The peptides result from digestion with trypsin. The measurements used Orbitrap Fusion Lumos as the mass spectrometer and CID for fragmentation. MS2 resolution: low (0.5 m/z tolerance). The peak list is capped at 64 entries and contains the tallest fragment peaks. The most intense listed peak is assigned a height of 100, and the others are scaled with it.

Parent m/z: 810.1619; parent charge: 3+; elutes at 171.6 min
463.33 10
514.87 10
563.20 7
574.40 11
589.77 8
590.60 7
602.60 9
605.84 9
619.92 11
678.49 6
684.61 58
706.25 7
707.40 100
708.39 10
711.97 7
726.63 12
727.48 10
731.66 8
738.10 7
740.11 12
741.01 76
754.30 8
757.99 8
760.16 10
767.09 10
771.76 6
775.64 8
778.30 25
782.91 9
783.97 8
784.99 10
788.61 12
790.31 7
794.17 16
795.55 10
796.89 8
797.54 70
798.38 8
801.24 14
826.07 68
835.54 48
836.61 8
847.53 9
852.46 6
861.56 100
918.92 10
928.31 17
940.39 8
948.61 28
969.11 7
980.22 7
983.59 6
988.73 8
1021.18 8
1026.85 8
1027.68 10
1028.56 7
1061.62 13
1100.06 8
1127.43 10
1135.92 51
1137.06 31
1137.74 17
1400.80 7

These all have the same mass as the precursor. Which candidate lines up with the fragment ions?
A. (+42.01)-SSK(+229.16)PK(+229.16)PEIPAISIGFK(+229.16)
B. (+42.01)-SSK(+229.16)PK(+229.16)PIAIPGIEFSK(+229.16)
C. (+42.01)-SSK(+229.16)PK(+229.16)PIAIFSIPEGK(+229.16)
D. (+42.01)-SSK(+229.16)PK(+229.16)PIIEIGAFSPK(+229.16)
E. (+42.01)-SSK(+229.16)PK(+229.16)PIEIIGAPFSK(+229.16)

Answer: E

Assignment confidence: secure
Ions assigned: 707.40 -> y4, 861.56 -> b12(2+), 741.01 -> b9(2+), 797.54 -> b10(2+), 826.07 -> b11(2+), 684.61 -> b8(2+), 835.54 -> y6, 948.61 -> y7, 928.31 -> y13(2+), 1061.62 -> y8, 788.61 -> b10-H2O(2+), 574.40 -> b3, 619.92 -> b7(2+), 514.87 -> b5(2+), 708.39 -> y4 13C, 463.33 -> y2, 836.61 -> y6 13C, 738.10 -> y14(3+), 1400.80 -> y11, 852.46 -> b12-H2O(2+), 983.59 -> b14(2+)